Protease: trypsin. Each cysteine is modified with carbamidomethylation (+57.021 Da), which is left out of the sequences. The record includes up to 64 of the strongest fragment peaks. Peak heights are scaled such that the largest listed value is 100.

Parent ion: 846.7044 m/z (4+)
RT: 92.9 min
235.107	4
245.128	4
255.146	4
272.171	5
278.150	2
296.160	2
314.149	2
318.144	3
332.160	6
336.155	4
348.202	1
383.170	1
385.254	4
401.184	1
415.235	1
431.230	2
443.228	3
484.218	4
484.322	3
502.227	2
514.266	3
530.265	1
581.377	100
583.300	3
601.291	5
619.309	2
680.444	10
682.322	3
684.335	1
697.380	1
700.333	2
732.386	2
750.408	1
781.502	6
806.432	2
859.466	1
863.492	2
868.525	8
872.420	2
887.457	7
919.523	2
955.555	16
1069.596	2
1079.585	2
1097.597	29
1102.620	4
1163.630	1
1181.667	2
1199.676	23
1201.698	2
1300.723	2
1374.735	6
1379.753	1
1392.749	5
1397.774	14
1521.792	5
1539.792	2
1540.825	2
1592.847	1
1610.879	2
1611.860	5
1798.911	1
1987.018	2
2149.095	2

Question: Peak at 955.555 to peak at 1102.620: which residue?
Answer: The residue matching the gap of 147.065 is phenylalanine (F), residue mass 147.068.

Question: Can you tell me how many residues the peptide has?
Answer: 32 residues in total.

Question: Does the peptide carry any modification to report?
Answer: No, there is none to report.

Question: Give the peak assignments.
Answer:
  272.171 y2
  385.254 y3
  484.322 y4
  581.377 y5
  680.444 y6
  781.502 y7
  868.525 y8
  955.555 y9
  1102.620 y10
  1199.676 y11
  1300.723 y12
  1397.774 y13
  235.107 b2
  336.155 b3
  750.408 b7
  887.457 b8
  1097.597 b10
  1392.749 b13
  1798.911 b17
  1987.018 b19
  255.146 y2-NH3
  1181.667 y11-H2O
  1379.753 y13-H2O
  318.144 b3-H2O
  431.230 b4-H2O
  619.309 b6-H2O
  732.386 b7-H2O
  1079.585 b10-H2O
  1374.735 b13-H2O
  1521.792 b14-H2O
  1592.847 b15-H2O
  859.466 a8
  1069.596 a10
  245.128 internal PF
  278.150 internal PPT-H2O
  296.160 internal PPT
  314.149 internal PFS-H2O
  332.160 internal PFS
  348.202 internal LHP
  443.228 internal PPTF
  514.266 internal PPTFA

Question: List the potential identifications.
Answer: SFTLSTLHPLPPTFASTSTPTPFSSTVPVLPR (almost certain)

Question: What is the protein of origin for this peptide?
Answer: Pyridoxamine 5'-phosphate oxidase Alr4036 family FMN-binding domain-containing protein (SMACR_01683, A0A8S9A4L1), residues 131 to 162.